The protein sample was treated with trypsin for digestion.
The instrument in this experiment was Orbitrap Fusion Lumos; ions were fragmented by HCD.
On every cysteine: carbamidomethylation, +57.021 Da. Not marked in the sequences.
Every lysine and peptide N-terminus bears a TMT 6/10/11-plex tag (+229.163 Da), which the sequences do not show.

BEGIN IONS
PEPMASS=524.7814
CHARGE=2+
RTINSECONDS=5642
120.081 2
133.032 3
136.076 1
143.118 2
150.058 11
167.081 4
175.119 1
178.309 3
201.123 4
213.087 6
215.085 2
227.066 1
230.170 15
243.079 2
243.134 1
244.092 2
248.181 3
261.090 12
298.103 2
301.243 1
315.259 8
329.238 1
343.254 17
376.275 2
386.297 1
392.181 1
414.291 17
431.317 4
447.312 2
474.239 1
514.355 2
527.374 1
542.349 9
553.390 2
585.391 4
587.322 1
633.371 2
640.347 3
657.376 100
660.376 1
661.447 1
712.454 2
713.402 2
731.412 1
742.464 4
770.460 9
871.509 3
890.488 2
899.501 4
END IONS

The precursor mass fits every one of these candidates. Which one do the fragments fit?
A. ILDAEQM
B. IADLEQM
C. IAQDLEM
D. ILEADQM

Candidate C, IAQDLEM. Matched b and y ions: 3 for A, 4 for B, 8 for C and 4 for D.

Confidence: firm
Interpreted peaks: 657.376 (b4) | 414.291 (b2) | 343.254 (b1) | 230.170 (whole tag) | 261.090 (y2-H2O) | 150.058 (y1) | 542.349 (b3) | 770.460 (b5) | 315.259 (a1) | 742.464 (a5) | 899.501 (b6) | 871.509 (a6) | 640.347 (b4-NH3) | 514.355 (a3) | 244.092 (QD internal) | 392.181 (y3) | 386.297 (a2) | 243.134 (LE internal)